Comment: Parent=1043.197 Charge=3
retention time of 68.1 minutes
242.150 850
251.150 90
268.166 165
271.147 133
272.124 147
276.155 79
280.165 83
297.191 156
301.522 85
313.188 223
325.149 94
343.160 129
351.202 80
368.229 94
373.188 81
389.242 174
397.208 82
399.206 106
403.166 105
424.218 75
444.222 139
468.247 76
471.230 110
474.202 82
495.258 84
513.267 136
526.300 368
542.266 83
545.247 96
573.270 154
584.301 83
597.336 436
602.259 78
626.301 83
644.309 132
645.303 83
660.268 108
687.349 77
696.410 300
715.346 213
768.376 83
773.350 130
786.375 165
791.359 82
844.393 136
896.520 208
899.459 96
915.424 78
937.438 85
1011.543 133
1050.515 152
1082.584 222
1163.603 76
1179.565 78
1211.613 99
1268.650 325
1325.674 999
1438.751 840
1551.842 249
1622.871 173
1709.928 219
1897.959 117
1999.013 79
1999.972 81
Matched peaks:
y2 +EK: 276.155
y3 +L: 389.242
y4 +H: 526.300
y5 +A: 597.336
y6 +V: 696.410
y8 +TV: 896.520
y9 +D: 1011.543
y10 +A: 1082.584
y11 +E: 1211.613
y12 +G: 1268.650
y13 +G: 1325.674
y14 +L: 1438.751
y15 +I: 1551.842
y16 +A: 1622.871
y17 +S: 1709.928
y19 +GM: 1897.959
y20 +T: 1999.013
b3 +GLA: 242.150
b4 +M: 373.188
b5 +A: 444.222
b6 +E: 573.270
b7 +A: 644.309
b8 +A: 715.346
b9 +A: 786.375
b10 +I: 899.459
b7-18: 626.301
b9-18: 768.376
a8: 687.349
HL internal: 251.150
AEA internal: 272.124
AEAA internal: 343.160
AMAE internal: 403.166
Top hit: GLAMAEAAAITETGMSAILGGEADTVVAHLEK, firm, 99%
Monoisotopic mass: 3126.5577 Da; Order not fixed by the main ion series: G1-A3, T11-E12, G14-M15, T25-V26, E31-K32

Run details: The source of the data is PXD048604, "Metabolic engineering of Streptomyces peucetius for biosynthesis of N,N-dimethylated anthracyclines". organism=Streptomyces peucetius subsp. caesius. Cleaved with trypsin. Precursors were fragmented using HCD; instrument: Q Exactive HF.